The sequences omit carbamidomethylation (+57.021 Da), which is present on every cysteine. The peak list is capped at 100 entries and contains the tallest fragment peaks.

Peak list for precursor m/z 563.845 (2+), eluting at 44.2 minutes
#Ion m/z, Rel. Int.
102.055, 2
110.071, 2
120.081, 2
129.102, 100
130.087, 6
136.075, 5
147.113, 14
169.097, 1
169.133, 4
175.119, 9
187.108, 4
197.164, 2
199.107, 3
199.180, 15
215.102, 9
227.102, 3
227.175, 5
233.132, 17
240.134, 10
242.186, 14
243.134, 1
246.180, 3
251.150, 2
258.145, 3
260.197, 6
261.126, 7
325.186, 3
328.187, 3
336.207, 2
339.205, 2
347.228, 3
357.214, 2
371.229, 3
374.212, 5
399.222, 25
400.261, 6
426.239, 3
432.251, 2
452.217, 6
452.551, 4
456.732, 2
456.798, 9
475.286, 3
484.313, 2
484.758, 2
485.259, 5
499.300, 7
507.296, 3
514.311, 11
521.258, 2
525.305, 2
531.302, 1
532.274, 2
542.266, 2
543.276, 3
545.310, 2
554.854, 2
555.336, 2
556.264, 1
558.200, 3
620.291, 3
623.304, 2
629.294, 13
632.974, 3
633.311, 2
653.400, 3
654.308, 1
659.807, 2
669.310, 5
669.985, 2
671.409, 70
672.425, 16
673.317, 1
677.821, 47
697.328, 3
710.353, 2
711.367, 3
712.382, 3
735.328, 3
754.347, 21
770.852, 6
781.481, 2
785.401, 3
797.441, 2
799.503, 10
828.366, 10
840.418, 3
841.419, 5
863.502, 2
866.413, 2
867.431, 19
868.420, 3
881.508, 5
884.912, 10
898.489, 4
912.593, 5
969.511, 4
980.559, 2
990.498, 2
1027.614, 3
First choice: VDLKPVQTVK (very high, 99%)
Formula: C51H91N13O15 | Backbone bonds with an ion: 8 of 9 | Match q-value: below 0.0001 | Neutral mass: 1125.675 Da | Order not shown by the fragments: P5-V6
Fragment assignments: 129.10 y1-H2O, 671.41 y6, 147.11 y1, 514.31 y9(2+), 799.50 y7, 215.10 b2, 456.80 y8(2+), 130.09 y1-NH3, 912.59 y8, 881.51 b8, 187.11 a2, 653.40 y6-H2O, 328.19 b3, 325.19 internal-PVQ, 246.18 y2, 1027.61 y9, 347.23 y3, 475.29 y4, 525.31 internal-PVQTV, 336.21 y6(2+), 432.25 b8-H2O(2+), 357.21 internal-DLK, 863.50 b8-H2O, 555.34 precursor-NH3(2+)
Probable co-eluting peptide: M[Oxidation]IIGGGSAYSR [z=2] - 175.12 y1, 261.13 b2, 374.21 b3, 697.33 y7, 754.35 y8, 866.41 b9, 867.43 y9

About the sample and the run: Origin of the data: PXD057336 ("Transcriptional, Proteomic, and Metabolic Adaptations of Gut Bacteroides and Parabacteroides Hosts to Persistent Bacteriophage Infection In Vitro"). The sample was digested using trypsin. Acquisition: HCD on Orbitrap Exploris 480.